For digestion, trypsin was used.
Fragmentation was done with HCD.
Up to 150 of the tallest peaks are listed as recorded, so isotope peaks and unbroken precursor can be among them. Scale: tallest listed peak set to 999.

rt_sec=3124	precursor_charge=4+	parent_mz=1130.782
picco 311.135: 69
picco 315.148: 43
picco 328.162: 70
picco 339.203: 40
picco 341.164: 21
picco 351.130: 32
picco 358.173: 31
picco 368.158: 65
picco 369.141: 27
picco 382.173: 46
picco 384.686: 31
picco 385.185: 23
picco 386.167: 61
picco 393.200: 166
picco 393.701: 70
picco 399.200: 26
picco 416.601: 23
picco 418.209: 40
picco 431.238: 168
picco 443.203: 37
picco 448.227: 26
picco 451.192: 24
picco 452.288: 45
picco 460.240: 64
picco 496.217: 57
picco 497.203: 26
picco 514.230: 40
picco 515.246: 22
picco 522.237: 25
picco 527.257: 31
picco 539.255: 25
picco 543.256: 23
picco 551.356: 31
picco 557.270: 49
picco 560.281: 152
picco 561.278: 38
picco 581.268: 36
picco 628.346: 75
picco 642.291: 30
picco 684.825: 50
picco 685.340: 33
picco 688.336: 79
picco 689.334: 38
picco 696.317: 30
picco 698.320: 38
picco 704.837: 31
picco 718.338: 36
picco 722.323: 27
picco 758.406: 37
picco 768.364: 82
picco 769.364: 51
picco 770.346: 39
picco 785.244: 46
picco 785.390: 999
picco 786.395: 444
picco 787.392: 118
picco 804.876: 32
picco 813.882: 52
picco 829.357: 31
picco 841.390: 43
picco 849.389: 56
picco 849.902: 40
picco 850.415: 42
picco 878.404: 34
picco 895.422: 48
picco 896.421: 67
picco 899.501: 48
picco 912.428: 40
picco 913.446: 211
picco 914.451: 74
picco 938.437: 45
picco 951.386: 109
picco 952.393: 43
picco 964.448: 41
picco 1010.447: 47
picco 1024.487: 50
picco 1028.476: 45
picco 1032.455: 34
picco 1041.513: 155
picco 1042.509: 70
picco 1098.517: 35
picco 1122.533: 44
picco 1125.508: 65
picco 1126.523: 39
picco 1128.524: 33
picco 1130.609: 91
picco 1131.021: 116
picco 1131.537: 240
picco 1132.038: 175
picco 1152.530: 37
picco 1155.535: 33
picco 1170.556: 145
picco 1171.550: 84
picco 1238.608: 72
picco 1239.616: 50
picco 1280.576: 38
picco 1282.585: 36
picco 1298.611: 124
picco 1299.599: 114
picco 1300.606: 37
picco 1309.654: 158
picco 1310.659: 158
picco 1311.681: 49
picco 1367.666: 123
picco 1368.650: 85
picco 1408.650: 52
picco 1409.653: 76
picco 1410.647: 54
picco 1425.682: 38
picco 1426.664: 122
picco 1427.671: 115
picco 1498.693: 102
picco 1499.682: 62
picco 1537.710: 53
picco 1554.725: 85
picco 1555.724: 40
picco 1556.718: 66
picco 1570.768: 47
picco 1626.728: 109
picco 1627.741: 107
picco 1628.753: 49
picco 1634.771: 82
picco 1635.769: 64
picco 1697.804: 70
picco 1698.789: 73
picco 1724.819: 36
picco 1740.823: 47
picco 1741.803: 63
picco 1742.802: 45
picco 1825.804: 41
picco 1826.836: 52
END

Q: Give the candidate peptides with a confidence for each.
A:
1. AQAFWQQHQLEMQAQTQQAQAQAQWQQQEQQPQEQQR 99%

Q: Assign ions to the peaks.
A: int(WQ) (315.148), int(QAQ) (328.162), int(QTQ) (358.173), int(QQE-H2O) (368.158), y6-NH3++ (384.686), int(QQQ) (385.185), int(QQE) (386.167), y6++ (393.200), y6++ isotope (393.701), int(QAQA) (399.200), b4+ (418.209), y3+ (431.238), int(WQQ) (443.203), y7-H2O++ (448.227), int(QQQE) (514.230), y4-NH3+ (543.256), y4+ (560.281), y5+ (688.336), y5+ isotope (689.334), y11-H2O++ (704.837), y6-NH3+ (768.364), y6-NH3+ isotope (769.364), y6+ (785.390), y6+ isotope (786.395), y6+ 2nd isotope (787.392), b13-H2O++ (804.876), b13++ (813.882), b14++ (849.389), y7-NH3+ (896.421), y7+ (913.446), y7+ isotope (914.451), y8-NH3+ (1024.487), y8+ (1041.513), y8+ isotope (1042.509), b9+ (1125.508), y9-H2O+ (1152.530), y9+ (1170.556), y9+ isotope (1171.550), b10+ (1238.608), b10+ isotope (1239.616), y10-H2O+ (1280.576), b22-NH3++ (1282.585), y10+ (1298.611), b11+ (1367.666), y11-H2O+ (1408.650), y11-NH3+ (1409.653), y11-NH3+ isotope (1410.647), y11+ (1426.664), y11+ isotope (1427.671), b12+ (1498.693), y12-NH3+ (1537.710), y12+ (1554.725), y12+ isotope (1555.724), y12+ 2nd isotope (1556.718), b13+ (1626.728), b13+ isotope (1627.741), b13+ 2nd isotope (1628.753), b14+ (1697.804), y13+ (1740.823)

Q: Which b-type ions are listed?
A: b4, b9, b10, b11, b12, b13 and b14.

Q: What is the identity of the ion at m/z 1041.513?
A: m/z 1041.513 corresponds to y8+, i.e. the last 8 residues (QQPQEQQR), charge 1+.